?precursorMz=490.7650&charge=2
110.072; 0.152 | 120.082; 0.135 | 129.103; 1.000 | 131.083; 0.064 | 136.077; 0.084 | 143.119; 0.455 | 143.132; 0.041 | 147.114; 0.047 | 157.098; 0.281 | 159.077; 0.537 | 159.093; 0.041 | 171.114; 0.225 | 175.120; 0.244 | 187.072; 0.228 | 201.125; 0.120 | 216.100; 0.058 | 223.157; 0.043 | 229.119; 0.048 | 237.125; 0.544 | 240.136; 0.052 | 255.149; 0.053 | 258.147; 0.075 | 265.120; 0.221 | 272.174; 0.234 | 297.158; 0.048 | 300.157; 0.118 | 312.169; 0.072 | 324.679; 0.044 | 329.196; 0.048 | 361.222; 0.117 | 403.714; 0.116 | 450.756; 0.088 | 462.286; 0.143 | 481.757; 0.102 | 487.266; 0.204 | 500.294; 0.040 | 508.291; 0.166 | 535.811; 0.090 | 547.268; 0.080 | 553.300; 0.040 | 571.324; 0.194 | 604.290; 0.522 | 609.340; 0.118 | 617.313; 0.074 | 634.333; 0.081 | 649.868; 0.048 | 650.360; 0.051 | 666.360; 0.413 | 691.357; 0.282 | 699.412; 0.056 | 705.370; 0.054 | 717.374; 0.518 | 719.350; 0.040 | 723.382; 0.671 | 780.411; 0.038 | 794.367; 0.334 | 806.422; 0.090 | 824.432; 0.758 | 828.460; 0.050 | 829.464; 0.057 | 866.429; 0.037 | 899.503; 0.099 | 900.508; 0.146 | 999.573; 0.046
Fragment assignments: 175.120 is y1 | 361.222 is y3 | 508.291 is y4 | 609.340 is y5 | 666.360 is y6 | 723.382 is y7 | 824.432 is y8 | 157.098 is b2 | 258.147 is b3 | 324.679 is y6-H2O²⁺ | 705.370 is y7-H2O | 806.422 is y8-H2O | 403.714 is y8-H2O²⁺ | 240.136 is b3-H2O | 297.158 is b4-H2O | 129.103 is a2 | 481.757 is prec-H2O²⁺ | 216.100 is int TGG | 120.082 is immonium F
Interpretation: GVTGGTFSVR, probability 99%
Modified residues: none
Molecular formula: C42H69N13O14
Error: +6.9 ppm
Intensity explained: 40%
Bonds covered: 7 of 9
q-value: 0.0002
Measured neutral mass: 979.515 Da
Probable second peptide in the scan: AVEVAVAEKPELGR, 3+, precursor 489.95. Ions: 171.114 is b2 | 300.157 is b3 | 571.324 is y5 | 828.460 is y7 | 899.503 is y8

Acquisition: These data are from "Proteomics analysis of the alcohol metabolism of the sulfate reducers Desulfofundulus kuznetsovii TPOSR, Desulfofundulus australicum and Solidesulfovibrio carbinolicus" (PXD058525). Recorded for this sample: material: cells; genotype: wild type; treatment: electron donor: methanol; dose: 20 mM; medium: sulfate basal medium with cobalt and vitamin B12; time: mid-exponential phase. Enzyme: trypsin. Instrument: Orbitrap Exploris 480 (fragmentation by HCD).